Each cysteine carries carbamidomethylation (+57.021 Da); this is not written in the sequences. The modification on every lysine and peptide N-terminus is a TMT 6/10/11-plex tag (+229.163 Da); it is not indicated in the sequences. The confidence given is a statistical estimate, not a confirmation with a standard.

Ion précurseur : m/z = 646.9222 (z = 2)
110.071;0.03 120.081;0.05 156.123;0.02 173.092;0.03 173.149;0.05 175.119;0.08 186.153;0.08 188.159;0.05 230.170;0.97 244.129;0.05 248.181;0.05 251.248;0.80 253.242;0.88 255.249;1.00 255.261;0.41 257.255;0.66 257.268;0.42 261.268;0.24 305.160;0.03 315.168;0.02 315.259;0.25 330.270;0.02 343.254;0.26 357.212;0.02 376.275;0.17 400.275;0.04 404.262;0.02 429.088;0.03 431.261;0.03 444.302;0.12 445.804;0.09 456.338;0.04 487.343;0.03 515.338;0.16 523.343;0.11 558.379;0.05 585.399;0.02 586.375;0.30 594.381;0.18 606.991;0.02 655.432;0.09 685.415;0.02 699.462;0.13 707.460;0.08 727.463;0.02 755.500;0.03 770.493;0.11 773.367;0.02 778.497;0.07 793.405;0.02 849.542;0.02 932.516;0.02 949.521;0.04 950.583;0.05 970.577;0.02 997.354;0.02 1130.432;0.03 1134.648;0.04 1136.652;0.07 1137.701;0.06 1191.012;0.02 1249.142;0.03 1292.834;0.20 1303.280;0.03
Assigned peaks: 120.081: immonium F, 230.170: whole tag, 244.129: internal-TAA, 315.259: a1, 343.254: b1, 357.212: internal-TAAI, 376.275: y1, 444.302: b2, 487.343: a3, 515.338: b3, 523.343: y2, 558.379: a4, 586.375: b4, 594.381: y3, 699.462: b5, 707.460: y4, 770.493: b6, 778.497: y5, 849.542: y6, 950.583: y7, 1292.834: precursor
Leading candidate: ITAAIAFK
Match confidence: 99%
PTMs: only the fixed ones; Theoretical neutral mass: 1291.8270 Da; Precursor error: +2.2 ppm; Organism: Cyprinodon variegatus; Peptide ends: one end was not made by the enzyme

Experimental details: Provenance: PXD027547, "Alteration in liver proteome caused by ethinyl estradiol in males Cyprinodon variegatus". The origin of the sample is Cyprinodon variegatus. Sample conditions: run type: fraction series; material: liver; sex: male; TMT mix: 5 ethinyl estradiol 100 ng/L pools and 5 solvent control (DMSO) pools; time: 7 days exposure. The sample was digested using trypsin. These spectra were measured on LTQ Orbitrap Elite.